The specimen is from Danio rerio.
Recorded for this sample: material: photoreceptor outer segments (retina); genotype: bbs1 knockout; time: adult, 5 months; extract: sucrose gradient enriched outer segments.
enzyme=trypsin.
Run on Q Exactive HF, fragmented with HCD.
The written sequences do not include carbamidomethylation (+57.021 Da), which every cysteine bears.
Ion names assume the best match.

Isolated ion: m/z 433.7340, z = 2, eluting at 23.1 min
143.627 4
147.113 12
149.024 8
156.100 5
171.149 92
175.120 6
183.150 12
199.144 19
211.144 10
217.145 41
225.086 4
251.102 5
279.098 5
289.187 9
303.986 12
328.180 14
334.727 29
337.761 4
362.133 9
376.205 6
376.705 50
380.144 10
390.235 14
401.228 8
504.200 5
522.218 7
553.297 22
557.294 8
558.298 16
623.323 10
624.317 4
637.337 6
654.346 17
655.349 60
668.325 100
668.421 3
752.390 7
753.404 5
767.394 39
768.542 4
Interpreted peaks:
147.113	y1
171.149	a2
199.144	b2
251.102	internal DY-CO
279.098	internal DY
289.187	y3
362.133	internal DYT-H2O
380.144	internal DYT
390.235	y4
553.297	y5
668.325	y6
767.394	y7
Best candidate: VVDYTAAK
Match confidence: 99%
Not ruled out: none
PTMs: none; Monoisotopic mass: 865.4545 Da; Cleavages seen: 6 of 7; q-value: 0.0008; Organism: Danio rerio; Precursor neutral mass: 865.453 Da; Order taken from the database: none